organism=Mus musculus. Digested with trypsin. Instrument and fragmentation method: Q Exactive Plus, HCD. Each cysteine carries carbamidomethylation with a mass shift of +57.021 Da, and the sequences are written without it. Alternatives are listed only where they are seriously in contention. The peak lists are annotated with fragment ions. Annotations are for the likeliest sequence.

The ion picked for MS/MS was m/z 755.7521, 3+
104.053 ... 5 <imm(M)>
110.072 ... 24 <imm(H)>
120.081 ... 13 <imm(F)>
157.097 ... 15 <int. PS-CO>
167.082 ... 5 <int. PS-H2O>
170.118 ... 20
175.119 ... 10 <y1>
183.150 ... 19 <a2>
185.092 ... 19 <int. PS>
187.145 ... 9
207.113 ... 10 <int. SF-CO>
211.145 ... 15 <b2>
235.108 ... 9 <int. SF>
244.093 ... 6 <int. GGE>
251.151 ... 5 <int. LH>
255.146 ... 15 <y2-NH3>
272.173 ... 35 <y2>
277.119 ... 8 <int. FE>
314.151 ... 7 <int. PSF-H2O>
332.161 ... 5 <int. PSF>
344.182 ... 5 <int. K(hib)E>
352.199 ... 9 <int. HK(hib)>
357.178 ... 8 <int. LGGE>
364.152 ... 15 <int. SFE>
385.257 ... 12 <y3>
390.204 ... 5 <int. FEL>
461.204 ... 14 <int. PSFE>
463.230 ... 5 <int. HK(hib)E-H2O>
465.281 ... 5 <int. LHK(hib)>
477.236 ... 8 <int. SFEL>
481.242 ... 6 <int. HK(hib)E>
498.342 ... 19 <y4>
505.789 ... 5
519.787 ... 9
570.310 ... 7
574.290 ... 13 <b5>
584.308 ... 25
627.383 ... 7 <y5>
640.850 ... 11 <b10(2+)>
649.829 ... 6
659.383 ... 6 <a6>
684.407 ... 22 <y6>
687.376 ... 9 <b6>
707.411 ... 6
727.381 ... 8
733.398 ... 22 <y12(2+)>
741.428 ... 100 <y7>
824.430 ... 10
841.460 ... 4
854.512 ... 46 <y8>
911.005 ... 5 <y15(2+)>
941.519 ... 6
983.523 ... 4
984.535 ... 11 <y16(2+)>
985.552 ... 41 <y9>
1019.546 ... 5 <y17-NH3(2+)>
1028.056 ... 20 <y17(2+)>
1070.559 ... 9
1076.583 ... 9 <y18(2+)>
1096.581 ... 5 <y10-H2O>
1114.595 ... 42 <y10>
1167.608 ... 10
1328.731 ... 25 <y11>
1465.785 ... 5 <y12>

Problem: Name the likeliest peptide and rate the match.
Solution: LPSFELLHK(hib)EMLGGEIIPR
Confidence: fairly high, 90%
Other candidates: none close

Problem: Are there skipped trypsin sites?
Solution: The peptide contains none.